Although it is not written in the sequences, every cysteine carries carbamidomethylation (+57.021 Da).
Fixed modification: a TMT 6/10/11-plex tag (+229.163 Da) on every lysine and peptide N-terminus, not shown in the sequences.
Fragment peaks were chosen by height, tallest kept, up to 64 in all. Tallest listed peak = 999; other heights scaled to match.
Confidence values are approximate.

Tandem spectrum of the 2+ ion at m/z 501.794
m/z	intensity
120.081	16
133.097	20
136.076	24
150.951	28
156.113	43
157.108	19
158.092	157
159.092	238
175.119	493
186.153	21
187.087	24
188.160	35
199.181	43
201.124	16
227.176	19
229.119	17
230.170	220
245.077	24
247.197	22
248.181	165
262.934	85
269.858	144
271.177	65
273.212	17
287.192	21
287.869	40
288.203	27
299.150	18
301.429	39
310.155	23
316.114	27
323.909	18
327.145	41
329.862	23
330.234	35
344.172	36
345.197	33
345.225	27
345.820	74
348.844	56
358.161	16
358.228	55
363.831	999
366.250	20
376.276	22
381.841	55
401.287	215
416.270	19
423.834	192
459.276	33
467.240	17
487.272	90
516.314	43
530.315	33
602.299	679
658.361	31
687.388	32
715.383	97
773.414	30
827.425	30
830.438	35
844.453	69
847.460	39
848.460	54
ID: GAEDLLR
Estimated probability: 99%
Intensity explained: 43%
Cleavages seen: 6 of 6
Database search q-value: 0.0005
Species: Mus musculus
Order taken from the database: none
Ion assignments: y1-H2O 157.108 | y1-NH3 158.092 | y1 175.119 | intact tag 230.170 | y2-NH3 271.177 | b1 287.192 | y2 288.203 | internal AED 316.114 | a2 330.234 | internal EDL 358.161 | b2 358.228 | y3 401.287 | a3 459.276 | b3 487.272 | y4 516.314 | b4 602.299 | a5 687.388 | b5 715.383

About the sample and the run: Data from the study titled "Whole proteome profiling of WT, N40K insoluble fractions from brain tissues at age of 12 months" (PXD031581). Taxonomy: Mus musculus. Sample details: run type: fraction series; material: hippocampus; time: 12 months of age; extract: RIPA-insoluble fraction (8 M urea, 2% SDS); tmt mix: wild type and N40K transgenic; fraction: 33. The peptides come from proteins digested with trypsin. Spectra from Q Exactive HF, fragmentation method HCD.